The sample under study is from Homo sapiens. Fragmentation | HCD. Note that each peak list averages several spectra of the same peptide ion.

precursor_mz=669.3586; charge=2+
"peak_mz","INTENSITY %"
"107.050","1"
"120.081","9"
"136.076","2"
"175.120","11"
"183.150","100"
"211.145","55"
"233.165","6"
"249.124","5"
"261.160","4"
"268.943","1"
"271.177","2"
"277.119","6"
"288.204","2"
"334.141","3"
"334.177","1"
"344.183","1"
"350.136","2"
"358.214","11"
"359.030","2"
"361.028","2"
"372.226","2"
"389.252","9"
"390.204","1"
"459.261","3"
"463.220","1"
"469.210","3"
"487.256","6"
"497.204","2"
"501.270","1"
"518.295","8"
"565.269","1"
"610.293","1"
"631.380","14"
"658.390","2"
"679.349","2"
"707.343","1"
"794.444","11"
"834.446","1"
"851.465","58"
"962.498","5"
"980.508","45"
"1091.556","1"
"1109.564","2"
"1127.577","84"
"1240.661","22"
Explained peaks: y1 +R (175.120); y2 +L (288.204); y3 +T (389.252); y4 +E (518.295); y5 +I (631.380); y6 +Y (794.444); y7 +G (851.465); y8 +E (980.508); y9 +F (1127.577); y10 +L (1240.661); b2 +PL (211.145); b3 +F (358.214); b4 +E (487.256); b6 +GY (707.343); y2-NH3 (271.177); y3-NH3 (372.226); y4-NH3 (501.270); y7-NH3 (834.446); y8-H2O (962.498); y9-H2O (1109.564); a2 (183.150); a4 (459.261); a6 (679.349); int(LF-CO) (233.165); int(FE-CO) (249.124); int(LF) (261.160); int(FE) (277.119); int(FEG) (334.141); int(GYI) (334.177); int(IET) (344.183); int(EGY) (350.136); int(LFE) (390.204); int(EGYI) (463.220); int(FEGY) (497.204); Imm-F (120.081); Imm-Y (136.076)
Leading candidate: PLFEGYIETLR (99%)
PTMs: none
Molecular formula: C63H96N14O18
Calculated mass: 1336.7027 Da
Cleavages seen: 10 of 10